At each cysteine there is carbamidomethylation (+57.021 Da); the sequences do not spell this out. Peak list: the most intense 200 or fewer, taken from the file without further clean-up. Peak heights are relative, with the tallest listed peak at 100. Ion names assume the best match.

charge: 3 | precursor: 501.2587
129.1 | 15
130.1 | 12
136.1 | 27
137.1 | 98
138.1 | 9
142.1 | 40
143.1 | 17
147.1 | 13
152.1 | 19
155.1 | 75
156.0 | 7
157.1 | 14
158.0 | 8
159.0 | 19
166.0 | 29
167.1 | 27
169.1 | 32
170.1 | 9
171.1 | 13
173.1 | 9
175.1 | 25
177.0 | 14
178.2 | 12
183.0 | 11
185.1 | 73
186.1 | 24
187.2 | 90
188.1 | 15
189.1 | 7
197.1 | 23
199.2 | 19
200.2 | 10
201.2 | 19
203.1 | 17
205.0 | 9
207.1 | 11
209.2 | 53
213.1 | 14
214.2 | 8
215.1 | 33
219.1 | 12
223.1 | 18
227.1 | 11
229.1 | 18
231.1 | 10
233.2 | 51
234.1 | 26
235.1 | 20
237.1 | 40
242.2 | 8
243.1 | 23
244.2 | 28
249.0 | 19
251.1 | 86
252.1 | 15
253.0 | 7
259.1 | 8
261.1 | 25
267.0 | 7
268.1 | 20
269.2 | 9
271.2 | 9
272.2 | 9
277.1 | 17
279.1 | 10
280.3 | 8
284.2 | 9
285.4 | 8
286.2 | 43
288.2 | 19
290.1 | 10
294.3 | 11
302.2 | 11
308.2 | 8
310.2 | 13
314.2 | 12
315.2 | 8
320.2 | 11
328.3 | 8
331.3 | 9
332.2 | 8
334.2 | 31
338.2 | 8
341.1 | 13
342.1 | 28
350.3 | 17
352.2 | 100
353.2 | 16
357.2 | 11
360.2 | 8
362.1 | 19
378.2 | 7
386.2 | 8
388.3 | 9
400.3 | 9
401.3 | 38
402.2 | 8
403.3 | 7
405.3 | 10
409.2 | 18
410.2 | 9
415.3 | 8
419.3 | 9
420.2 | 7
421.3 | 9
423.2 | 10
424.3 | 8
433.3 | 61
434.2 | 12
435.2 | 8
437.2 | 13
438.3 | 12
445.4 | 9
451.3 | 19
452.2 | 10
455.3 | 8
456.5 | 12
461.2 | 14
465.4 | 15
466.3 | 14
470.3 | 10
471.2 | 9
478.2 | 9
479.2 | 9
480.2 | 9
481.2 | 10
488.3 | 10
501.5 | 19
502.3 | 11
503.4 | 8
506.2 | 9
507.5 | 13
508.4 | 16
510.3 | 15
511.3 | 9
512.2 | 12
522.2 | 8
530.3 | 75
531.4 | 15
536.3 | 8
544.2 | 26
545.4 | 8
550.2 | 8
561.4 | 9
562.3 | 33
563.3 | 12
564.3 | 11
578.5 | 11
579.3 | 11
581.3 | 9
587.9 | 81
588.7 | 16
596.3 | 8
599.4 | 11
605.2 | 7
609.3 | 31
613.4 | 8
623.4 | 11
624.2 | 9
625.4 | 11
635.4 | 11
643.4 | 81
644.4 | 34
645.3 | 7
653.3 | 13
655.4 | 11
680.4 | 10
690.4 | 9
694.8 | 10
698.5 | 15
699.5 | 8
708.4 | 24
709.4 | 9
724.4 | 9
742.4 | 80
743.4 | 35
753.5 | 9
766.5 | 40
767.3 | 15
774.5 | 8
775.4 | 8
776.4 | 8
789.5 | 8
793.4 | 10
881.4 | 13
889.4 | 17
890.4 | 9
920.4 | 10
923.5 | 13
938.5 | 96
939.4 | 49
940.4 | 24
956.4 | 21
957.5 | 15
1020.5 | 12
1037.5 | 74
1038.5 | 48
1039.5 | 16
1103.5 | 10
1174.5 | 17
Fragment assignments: 137.1 y_1-H2O+; 155.1 y_1+; 187.2 a_2+; 197.1 b_2-H2O+; 215.1 b_2+; 233.2 b_4++; 268.1 y_2-H2O+; 286.2 y_2+; 328.3 b_3+; 415.3 y_3-H2O+; 433.3 y_3+; 434.2 y_3+ isotope; 465.4 b_4+; 562.3 y_4+; 563.3 y_4+ isotope; 587.9 y_10++; 709.4 y_5+; 766.5 y_6+; 767.3 y_6+ isotope; 793.4 b_8+; 881.4 y_7+; 938.5 y_8+; 939.4 y_8+ isotope; 1037.5 y_9+; 1038.5 y_9+ isotope; 1174.5 y_10+
Candidates, best first:
1. LTLHVGDGFEFMK(+8), 99%
Elemental formula: C63[13C]6H104N14[15N]2O19S
Share of listed intensity explained: 27%
Bond coverage: 11 of 12
From protein: Spermidine synthase (SRM, P19623)
Observed mass: 1500.754 Da
Residues whose order the peaks leave open: L1-T2

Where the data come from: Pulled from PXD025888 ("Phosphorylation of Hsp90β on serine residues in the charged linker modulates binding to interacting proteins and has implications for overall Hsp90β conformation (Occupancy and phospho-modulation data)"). This sample is of Homo sapiens origin. Mass spectrometer used: Orbitrap Fusion. The fragment scans are low resolution (about ±0.5 m/z).